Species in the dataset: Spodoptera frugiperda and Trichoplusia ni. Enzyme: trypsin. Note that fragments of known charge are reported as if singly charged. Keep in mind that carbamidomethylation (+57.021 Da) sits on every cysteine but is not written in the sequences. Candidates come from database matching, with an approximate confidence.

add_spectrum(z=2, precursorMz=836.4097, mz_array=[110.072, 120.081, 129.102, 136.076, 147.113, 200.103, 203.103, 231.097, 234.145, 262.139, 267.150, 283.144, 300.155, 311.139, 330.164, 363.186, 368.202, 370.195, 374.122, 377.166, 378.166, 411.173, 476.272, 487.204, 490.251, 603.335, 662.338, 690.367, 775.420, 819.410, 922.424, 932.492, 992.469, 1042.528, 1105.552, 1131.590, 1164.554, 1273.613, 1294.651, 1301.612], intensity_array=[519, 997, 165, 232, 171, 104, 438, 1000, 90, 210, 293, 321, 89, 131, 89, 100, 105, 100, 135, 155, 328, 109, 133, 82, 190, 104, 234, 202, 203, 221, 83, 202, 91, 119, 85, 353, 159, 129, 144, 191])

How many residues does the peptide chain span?
It has 14 residues.

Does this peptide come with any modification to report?
The answer is no.

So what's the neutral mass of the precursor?
The value is 1670.805 Da, the product of (m/z − 1.00728) and 2.

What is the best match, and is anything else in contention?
{"TEFYAQIESLLDDK": "confident, 99%"}

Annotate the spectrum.
120.081 is imm. F, 129.102 is y1-H2O, 136.076 is imm. Y, 147.113 is y1, 200.103 is AQ internal, 203.103 is a2, 231.097 is b2, 262.139 is y2, 283.144 is FY-CO internal, 311.139 is FY internal, 330.164 is IES internal, 377.166 is y3, 378.166 is b3, 490.251 is y4, 603.335 is y5, 690.367 is y6, 819.410 is y7, 932.492 is y8, 1131.590 is y10, 1164.554 is b10-H2O, 1294.651 is y11

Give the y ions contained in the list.
y1, y2, y3, y4, y5, y6, y7, y8, y10 and y11.